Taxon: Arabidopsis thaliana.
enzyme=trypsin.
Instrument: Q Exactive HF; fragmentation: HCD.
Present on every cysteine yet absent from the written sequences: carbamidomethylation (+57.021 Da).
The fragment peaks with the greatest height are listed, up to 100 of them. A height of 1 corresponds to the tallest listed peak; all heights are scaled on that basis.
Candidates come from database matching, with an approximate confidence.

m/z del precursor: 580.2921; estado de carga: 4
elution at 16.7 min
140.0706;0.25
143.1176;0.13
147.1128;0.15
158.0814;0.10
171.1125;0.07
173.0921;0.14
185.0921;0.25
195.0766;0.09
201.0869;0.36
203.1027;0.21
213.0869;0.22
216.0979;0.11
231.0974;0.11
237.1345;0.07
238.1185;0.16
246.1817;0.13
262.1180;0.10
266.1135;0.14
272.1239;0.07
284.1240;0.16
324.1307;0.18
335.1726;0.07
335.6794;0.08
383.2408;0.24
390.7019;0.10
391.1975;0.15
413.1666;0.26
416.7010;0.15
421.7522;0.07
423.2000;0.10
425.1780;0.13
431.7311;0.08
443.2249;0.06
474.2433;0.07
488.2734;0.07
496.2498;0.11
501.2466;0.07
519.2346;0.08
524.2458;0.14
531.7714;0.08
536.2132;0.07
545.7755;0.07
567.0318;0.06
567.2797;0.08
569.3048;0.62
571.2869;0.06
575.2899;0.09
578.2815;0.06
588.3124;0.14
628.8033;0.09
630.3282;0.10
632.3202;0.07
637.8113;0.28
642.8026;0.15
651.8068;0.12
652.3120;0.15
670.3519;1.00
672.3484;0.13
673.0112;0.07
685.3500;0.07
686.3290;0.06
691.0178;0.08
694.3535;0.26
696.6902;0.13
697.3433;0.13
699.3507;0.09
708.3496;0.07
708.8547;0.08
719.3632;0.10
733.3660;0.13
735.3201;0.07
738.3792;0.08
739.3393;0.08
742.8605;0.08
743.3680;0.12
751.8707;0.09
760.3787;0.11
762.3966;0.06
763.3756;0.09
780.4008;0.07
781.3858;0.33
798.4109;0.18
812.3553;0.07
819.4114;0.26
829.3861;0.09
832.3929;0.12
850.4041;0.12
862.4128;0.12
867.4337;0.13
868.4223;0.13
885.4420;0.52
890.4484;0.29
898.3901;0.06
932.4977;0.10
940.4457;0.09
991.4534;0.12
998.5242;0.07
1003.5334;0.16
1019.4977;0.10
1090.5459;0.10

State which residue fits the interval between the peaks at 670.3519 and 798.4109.
Gap 128.0590: glutamine (Q), residue mass 128.0586.

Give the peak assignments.
y1 +K (147.1128), y2 +V (246.1817), y3 +H (383.2408), y5 +GE (569.3048), y6 +T (670.3519), y6++ (335.6794), y7 +Q (798.4109), y8 +S (885.4420), y8++ (443.2249), y9 +L (998.5242), y12++ +GGF (630.3282), y19+++ (673.0112), y20+++ +A (696.6902), b2 +ET (231.0974), y7-H2O (780.4008), y7-NH3 (781.3858), y7-H2O++ (390.7019), y7-NH3++ (391.1975), y8-H2O (867.4337), y8-NH3 (868.4223), b2-H2O (213.0869), b3-H2O (284.1240), b4-H2O (413.1666), b8-H2O (812.3553), b9-H2O (940.4457), b13-H2O++ (651.8068), b14-H2O++ (708.3496), b15-H2O++ (751.8707), a2 (203.1027), TA internal (173.0921), AE internal (201.0869), SQ internal (216.0979), HV internal (237.1345), GGF internal (262.1180), AEA internal (272.1239), GEH internal (324.1307), GEHV internal (423.2000), TGEH internal (425.1780), b13-H2O++ 13C (652.3120), b14-H2O++ 13C (708.8547)

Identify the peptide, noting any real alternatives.
ETAEAGRDKTGGFLSQTGEHVK
Confidence in the match: high